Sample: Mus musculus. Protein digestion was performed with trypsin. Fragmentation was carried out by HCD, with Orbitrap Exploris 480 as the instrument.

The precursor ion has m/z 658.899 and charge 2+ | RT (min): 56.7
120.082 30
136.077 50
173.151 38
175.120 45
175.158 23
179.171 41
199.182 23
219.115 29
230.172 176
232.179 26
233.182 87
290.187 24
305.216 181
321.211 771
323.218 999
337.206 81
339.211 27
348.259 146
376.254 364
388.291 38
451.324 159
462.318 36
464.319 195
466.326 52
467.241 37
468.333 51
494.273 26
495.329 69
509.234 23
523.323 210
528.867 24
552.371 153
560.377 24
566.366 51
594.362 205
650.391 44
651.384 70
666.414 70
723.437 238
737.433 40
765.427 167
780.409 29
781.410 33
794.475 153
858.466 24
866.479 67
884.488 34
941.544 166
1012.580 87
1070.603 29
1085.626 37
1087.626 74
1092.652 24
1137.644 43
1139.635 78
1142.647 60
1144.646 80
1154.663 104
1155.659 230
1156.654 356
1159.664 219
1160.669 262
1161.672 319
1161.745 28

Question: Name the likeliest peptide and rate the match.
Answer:
* [TMTpro]-AFAGNTK[TMTpro] - 0.99

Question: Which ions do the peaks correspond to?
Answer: [(376.254, "b1"), (723.437, "y4"), (523.323, "b2"), (594.362, "b3"), (305.216, "cleaved tag"), (765.427, "b5"), (941.544, "y6"), (451.324, "y1"), (552.371, "y2"), (794.475, "y5"), (348.259, "a1"), (651.384, "b4"), (666.414, "y3"), (495.329, "a2"), (866.479, "b6"), (566.366, "a3"), (650.391, "precursor-NH3^2"), (737.433, "a5"), (120.082, "imm. F")]

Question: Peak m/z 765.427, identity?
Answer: m/z 765.427, ion b5, the first 5 residues (AFAGN), charge 1+.

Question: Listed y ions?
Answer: y1, y2, y3, y4, y5 and y6.